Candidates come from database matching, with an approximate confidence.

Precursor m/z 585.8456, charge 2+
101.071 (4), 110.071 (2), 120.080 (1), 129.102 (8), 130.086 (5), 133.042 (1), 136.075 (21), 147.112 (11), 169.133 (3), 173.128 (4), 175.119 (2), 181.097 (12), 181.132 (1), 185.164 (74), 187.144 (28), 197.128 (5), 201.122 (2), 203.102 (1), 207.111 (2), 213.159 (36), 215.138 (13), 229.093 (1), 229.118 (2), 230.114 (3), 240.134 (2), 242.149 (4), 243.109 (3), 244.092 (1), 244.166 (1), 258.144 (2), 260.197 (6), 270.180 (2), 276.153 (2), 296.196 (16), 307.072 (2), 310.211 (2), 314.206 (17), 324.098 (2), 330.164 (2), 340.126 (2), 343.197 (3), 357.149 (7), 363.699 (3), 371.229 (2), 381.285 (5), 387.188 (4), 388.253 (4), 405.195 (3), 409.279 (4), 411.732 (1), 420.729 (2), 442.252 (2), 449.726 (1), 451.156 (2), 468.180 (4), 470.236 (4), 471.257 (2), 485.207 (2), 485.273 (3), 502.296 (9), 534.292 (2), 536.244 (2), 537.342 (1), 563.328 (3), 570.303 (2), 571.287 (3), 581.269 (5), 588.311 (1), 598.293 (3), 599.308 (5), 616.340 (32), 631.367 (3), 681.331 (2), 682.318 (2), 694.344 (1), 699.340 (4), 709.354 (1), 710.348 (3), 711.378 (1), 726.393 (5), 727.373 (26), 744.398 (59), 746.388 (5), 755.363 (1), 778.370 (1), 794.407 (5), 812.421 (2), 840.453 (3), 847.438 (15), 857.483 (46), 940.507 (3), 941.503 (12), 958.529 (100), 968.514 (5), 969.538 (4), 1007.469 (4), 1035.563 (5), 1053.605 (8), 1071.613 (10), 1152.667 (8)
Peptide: VLTLQNNQLK
Probability: 99%
Mods: none
Chemical formula: C51H91N15O16
Monoisotopic mass: 1169.6768 Da
Error: -0.1 ppm
Matched intensity: 73%
Bond coverage: 9 of 9
Observed mass: 1169.677 Da
Peaks accounted for: {"101.071": "immonium Q", "129.102": "y1-H2O", "130.086": "y1-NH3", "147.112": "y1", "185.164": "a2", "187.144": "internal-LT-CO", "197.128": "internal-LT-H2O", "213.159": "b2", "215.138": "internal-LT", "229.093": "internal-NN", "242.149": "internal-LQ", "243.109": "internal-QN", "260.197": "y2", "296.196": "b3-H2O", "314.206": "b3", "343.197": "internal-TLQ", "357.149": "internal-QNN", "371.229": "y3-NH3", "388.253": "y3", "409.279": "b4-H2O", "420.729": "y7-NH3++", "470.236": "internal-LQNN", "471.257": "y8-NH3++", "485.207": "internal-QNNQ", "485.273": "y4-NH3", "502.296": "y4", "537.342": "b5-H2O", "599.308": "y5-NH3", "616.340": "y5", "727.373": "y6-NH3", "744.398": "y6", "840.453": "y7-NH3", "857.483": "y7", "941.503": "y8-NH3", "958.529": "y8", "1053.605": "y9-H2O", "1071.613": "y9"}

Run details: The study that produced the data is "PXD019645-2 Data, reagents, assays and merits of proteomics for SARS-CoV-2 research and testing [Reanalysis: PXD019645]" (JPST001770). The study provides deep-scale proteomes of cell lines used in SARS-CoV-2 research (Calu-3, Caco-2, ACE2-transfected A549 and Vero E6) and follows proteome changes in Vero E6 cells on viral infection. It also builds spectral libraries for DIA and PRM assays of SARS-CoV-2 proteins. The digesting enzyme was trypsin. Acquired on Orbitrap Fusion Lumos.